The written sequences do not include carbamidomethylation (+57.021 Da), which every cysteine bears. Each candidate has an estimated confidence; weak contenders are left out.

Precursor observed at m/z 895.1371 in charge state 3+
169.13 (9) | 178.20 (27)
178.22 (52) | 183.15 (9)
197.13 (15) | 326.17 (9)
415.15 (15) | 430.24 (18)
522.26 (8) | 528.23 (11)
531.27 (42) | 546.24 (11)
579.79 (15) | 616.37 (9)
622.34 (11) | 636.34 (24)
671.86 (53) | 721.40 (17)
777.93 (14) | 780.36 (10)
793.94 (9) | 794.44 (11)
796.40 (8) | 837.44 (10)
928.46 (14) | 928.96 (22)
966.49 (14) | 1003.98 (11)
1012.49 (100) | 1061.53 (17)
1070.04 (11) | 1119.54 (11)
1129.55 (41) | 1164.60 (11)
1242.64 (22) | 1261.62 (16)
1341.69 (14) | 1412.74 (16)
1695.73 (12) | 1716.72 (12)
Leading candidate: NTHRHSITNPLAVLYEFTSQNIK 90%
PTMs: none | Molecular formula: C119H187N35O36 | Intensity explained: 40% | Measured neutral mass: 2682.389 Da | Stretches of unproven order: N1-N9, F17-K23
Ion assignments:
671.86  b12++
531.27  b9++
1129.55  y9
636.34  b11++
1242.64  y10
721.40  b13++
1061.53  b9
1412.74  y12
579.79  b10++
1341.69  y11
777.93  b14++
966.49  y8
837.44  y7
522.26  b9-H2O++

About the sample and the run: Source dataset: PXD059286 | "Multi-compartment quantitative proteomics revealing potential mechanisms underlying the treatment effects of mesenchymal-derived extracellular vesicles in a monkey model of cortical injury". Species of origin: Macaca mulatta. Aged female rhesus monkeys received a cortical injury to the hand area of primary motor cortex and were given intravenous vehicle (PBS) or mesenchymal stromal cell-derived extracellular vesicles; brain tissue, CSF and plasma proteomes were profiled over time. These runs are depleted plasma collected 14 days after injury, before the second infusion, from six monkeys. The sample: material: depleted plasma; health: cortical injury of primary motor cortex; time: 14 days after injury (before second infusion). The enzyme used for digestion was trypsin. Data were collected with HCD fragmentation on Orbitrap Fusion Lumos.